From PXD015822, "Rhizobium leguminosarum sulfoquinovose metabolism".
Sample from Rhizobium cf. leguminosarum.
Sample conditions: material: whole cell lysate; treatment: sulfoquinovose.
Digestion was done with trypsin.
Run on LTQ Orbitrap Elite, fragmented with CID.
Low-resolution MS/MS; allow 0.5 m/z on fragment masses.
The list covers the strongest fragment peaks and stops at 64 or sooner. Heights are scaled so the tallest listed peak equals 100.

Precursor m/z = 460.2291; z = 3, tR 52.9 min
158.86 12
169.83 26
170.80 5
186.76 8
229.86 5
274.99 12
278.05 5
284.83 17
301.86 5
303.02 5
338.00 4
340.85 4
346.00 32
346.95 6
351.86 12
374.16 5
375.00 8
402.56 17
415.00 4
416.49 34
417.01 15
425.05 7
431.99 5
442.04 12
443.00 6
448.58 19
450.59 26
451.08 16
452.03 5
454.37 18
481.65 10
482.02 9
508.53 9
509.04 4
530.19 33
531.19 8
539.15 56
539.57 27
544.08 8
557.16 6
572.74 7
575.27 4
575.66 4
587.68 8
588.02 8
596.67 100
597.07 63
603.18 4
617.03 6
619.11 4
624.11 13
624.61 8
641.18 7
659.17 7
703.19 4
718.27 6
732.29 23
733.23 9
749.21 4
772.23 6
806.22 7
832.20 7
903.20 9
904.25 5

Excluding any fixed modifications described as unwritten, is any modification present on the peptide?
None.

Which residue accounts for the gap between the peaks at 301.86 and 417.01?
Subtraction gives 115.15, which matches the residue mass of aspartate (D) (115.03).

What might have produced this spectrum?
#1 WDDRFEALAGAK, confident, 99%

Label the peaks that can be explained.
- imm(W), 158.86
- y3, 274.99
- b2, 301.86
- y4, 346.00
- b6-H2O²⁺ or b6-NH3²⁺, 416.49
- b3, 417.01
- b6²⁺, 425.05
- y5-NH3, 442.04
- precursor-H2O³⁺, 454.37
- y9²⁺, 481.65
- y6, 530.19
- y6 13C, 531.19
- y10²⁺, 539.15
- y11²⁺, 596.67
- y7, 659.17
- b5-NH3, 703.19
- y8, 806.22

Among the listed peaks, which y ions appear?
y3, y4, y6, y7, y8, y9, y10 and y11.

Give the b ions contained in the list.
b2, b3 and b6.

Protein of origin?
NAD-glutamate dehydrogenase (A4A59_07415, A0A154IRA8, Rhizobium leguminosarum), residues 487 to 498; number of other genes with the same peptide: 16.

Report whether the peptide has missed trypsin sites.
Yes, 1; the enzyme did not cut after R4.